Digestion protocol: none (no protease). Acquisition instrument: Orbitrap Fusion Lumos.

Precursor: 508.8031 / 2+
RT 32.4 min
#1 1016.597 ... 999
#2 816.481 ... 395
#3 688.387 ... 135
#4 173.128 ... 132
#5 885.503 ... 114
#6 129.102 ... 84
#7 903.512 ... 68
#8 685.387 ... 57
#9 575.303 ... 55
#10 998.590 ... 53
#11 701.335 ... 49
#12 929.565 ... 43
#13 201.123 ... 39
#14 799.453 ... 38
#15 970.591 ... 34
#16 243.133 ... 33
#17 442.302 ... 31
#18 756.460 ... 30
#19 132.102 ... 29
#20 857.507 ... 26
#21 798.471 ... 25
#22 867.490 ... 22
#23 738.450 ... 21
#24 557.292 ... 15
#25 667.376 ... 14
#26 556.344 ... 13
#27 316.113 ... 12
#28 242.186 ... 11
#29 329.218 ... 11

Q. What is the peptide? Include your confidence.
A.
1. SLKIKGEEL, 0.99

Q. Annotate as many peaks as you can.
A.
132.102 y1
173.128 a2
201.123 b2
242.186 internal-LK
243.133 y2-H2O
316.113 internal-GEE
329.218 b3
442.302 b4
557.292 y5-H2O
575.303 y5
688.387 y6
738.450 b7-H2O
756.460 b7
798.471 y7-H2O
799.453 y7-NH3
816.481 y7
857.507 a8
867.490 b8-H2O
885.503 b8
929.565 y8
1016.597 p

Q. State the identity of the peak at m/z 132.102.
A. The ion y1 accounts for m/z 132.102: the last residue (L), charge 1+.

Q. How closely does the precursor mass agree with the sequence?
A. The mass error is +0.3 ppm, as the calculated m/z is 508.8030.